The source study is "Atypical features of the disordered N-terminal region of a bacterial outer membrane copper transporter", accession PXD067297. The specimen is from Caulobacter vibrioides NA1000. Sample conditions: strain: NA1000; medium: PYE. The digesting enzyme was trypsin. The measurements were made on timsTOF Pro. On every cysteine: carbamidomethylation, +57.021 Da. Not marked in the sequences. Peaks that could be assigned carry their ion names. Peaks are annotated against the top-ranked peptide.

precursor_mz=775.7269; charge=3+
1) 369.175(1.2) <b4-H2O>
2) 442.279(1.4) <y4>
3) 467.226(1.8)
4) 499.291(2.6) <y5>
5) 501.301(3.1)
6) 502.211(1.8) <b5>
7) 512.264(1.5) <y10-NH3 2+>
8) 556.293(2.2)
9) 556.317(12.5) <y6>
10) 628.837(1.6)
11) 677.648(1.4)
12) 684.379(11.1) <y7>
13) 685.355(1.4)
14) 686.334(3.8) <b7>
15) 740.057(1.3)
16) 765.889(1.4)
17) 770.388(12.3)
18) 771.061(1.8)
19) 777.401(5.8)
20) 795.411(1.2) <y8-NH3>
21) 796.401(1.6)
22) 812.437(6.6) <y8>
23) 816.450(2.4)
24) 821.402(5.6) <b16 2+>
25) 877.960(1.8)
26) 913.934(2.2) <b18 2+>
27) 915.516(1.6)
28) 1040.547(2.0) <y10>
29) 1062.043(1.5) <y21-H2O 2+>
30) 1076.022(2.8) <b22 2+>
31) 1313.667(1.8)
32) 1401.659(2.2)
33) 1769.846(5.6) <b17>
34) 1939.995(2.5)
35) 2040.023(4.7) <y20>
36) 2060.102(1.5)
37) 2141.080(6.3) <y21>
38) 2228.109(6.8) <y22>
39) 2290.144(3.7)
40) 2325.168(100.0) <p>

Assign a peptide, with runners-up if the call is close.
PSTTDALGKLDADDLQQGGPAVR (almost certain, 99%)

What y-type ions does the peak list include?
y4, y5, y6, y7, y8, y10, y20, y21 and y22.

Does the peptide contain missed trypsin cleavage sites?
1, located after K9.

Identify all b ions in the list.
b5, b7, b16, b17, b18 and b22.